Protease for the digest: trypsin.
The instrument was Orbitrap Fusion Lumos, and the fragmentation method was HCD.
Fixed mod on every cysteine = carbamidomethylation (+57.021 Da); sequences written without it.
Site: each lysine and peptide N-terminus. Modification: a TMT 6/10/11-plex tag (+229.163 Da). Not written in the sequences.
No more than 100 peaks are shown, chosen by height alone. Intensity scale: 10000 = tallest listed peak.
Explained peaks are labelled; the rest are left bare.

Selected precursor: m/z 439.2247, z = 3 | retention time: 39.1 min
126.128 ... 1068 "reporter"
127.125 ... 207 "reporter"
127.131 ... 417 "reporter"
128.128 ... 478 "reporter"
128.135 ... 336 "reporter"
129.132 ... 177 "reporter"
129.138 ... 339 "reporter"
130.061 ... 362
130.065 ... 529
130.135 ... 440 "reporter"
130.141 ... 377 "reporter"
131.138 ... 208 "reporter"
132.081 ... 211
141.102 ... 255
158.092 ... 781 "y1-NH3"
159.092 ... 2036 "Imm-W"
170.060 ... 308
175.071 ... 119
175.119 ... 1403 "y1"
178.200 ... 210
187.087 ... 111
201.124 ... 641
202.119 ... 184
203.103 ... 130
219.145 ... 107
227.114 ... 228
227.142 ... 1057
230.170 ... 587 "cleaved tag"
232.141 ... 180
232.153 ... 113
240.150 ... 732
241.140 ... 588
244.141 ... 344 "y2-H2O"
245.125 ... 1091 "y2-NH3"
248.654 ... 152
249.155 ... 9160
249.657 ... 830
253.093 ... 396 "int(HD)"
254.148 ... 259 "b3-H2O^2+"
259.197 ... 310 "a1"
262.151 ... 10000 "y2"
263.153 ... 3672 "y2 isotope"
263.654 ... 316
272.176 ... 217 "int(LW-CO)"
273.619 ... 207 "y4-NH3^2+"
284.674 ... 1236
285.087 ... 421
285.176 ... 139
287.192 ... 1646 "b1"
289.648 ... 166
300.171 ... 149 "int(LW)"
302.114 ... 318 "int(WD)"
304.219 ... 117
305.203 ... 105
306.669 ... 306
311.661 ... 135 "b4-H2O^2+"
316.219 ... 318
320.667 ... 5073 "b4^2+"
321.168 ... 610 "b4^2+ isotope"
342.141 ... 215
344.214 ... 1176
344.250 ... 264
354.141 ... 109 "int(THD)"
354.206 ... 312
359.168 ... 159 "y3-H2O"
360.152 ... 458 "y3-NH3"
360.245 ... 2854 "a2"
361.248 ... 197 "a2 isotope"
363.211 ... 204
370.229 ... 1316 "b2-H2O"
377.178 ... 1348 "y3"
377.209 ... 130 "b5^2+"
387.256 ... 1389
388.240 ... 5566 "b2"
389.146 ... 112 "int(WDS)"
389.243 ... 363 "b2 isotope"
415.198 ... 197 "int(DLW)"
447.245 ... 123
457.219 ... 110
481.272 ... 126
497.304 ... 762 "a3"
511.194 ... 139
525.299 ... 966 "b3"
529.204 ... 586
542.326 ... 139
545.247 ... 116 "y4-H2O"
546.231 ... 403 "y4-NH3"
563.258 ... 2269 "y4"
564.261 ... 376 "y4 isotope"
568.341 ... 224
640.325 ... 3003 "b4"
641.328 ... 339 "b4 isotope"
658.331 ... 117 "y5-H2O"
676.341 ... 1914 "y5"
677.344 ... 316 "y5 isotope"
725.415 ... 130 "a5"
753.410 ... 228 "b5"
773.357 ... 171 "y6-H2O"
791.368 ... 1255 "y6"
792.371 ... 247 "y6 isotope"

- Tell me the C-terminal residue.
  Arginine, symbol R.

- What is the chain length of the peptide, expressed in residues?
  The peptide has 9 residues.

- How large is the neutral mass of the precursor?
  In daltons, 1314.652, from (m/z − 1.00728) × 3.

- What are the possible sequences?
  GTHDLWDSR
Confidence: almost certain, 99%
Competing matches: n/a

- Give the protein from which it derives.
  1,4-alpha-glucan-branching enzyme (Gbe1, Q9D6Y9), residues 317 to 325 (not unique: other genes encoding it, 1).